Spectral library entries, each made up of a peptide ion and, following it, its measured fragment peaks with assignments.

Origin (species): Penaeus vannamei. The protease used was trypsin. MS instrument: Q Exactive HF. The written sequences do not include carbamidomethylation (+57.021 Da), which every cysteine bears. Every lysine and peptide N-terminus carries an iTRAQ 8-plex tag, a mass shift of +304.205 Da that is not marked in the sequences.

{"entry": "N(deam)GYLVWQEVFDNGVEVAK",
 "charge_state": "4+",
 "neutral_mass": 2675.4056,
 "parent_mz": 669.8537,
 "mz": [102.055, 130.065, 136.076, 139.087, 141.093, 147.110, 149.117, 159.092, 170.060, 183.113, 183.149, 187.088, 201.124, 201.182, 203.184, 204.113, 205.191, 211.144, 219.193, 221.194, 223.201, 229.118, 253.079, 258.108, 261.678, 298.118, 305.207, 315.145, 324.228, 331.132, 342.239, 350.207, 401.168, 420.234, 435.151, 443.248, 444.184, 451.313, 477.256, 499.789, 519.780, 521.352, 522.350, 543.257, 564.400, 612.325, 621.419, 640.320, 648.330, 651.436, 699.408, 725.413, 732.453, 750.462, 753.404, 782.474, 824.475, 852.473, 885.484, 895.561, 998.571, 1038.553, 1166.610, 1295.654],
 "intensity": [0.138, 0.105, 0.076, 0.060, 0.076, 0.067, 0.075, 0.804, 0.055, 0.058, 0.285, 0.058, 0.168, 0.071, 0.111, 0.054, 0.119, 0.375, 0.142, 0.128, 0.146, 0.153, 0.088, 0.155, 0.084, 0.128, 0.107, 0.230, 0.073, 0.105, 0.228, 0.106, 0.063, 0.142, 0.055, 0.181, 0.148, 0.797, 0.065, 0.124, 0.082, 0.058, 0.924, 0.055, 0.057, 0.091, 0.281, 0.389, 0.140, 0.093, 0.172, 0.071, 0.060, 0.233, 0.713, 0.099, 0.056, 1.000, 0.126, 0.074, 0.187, 0.146, 0.054, 0.084],
 "annotation": ["E immonium", "", "Y immonium", "", "", "", "", "W immonium", "", "", "", "", "int(EV-CO)", "", "", "", "", "", "", "", "", "int(EV)", "", "int(QE)", "y_2++", "", "", "int(WQ)", "", "", "", "", "", "b_1", "", "", "int(WQE)", "y_1", "b_2", "", "", "", "y_2", "", "", "a_3", "y_3", "b_3", "", "", "", "a_4", "y_4-H2O", "y_4", "b_4", "", "a_5", "b_5", "", "", "", "b_6", "b_7", "b_8"]}
P(correct): 99%